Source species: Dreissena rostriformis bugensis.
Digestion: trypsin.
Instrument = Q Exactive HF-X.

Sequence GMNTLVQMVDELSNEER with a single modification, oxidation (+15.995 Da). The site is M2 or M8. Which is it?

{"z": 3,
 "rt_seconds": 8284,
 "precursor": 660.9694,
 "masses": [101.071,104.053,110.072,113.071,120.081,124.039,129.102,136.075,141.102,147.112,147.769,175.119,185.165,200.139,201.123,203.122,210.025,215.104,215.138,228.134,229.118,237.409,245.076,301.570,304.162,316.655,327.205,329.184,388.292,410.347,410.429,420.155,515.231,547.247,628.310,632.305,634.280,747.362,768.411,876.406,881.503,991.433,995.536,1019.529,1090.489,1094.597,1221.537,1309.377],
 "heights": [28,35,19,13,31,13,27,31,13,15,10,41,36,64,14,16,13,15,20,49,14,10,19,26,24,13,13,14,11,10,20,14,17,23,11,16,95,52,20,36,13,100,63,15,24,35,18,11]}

Site: M2. Peptide: GM[Oxidation]NTLVQMVDELSNEER. Agreement with b4 at 420.155, b6 at 632.305 and y10 at 1221.537 is found for M2 but not for M8.

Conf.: almost certain
Ions assigned:
101.071 immonium Q
104.053 immonium M
175.119 y1
304.162 y2
329.184 int. NTL
420.155 b4
515.231 b5-H2O
547.247 y4
632.305 b6
634.280 y5
747.362 y6
876.406 y7
991.433 y8
1221.537 y10